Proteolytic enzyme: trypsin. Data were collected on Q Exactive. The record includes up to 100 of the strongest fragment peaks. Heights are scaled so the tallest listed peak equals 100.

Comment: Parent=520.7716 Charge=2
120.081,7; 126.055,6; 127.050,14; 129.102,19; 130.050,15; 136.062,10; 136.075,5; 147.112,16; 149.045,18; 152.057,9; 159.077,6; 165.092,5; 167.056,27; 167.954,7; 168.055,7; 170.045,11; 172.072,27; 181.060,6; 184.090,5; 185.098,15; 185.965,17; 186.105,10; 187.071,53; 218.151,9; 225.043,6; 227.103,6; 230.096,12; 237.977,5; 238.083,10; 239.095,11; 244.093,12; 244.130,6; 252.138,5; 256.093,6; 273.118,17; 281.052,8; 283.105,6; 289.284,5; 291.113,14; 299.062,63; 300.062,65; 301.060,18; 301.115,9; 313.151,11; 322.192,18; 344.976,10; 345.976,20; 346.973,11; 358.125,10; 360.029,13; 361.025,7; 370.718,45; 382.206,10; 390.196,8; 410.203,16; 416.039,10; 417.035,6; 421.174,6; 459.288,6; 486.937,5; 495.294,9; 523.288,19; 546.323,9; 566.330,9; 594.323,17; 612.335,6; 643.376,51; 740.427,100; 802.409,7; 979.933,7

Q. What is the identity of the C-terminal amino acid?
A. Lysine (K).

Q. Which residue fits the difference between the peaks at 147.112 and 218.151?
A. The gap comes to 71.039. The residue that fits is alanine (A), residue mass 71.037.

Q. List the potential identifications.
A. GGGEPPSGALAK 0.99

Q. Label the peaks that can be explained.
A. 740.43 y8, 643.38 y7, 370.72 y8++, 172.07 b3, 523.29 PPSGAL internal, 129.10 y1-H2O, 322.19 y7++, 273.12 a4, 147.11 y1, 410.20 PPSGA internal, 244.09 GGE internal, 313.15 PSGA internal, 218.15 y2, 546.32 y6, 301.12 b4, 459.29 y5, 283.11 b4-H2O

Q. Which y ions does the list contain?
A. y1, y2, y5, y6, y7 and y8.

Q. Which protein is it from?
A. Superoxide dismutase (AFUA_4G11580, Q4WQ50, Aspergillus fumigatus), residues 120 to 131.

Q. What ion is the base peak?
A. That's y8 at m/z 740.427, in other words the last 8 residues (PPSGALAK), charge 1+.

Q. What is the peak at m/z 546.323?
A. The ion y6 gives the peak at m/z 546.323; it corresponds to the last 6 residues (SGALAK), charge 1+.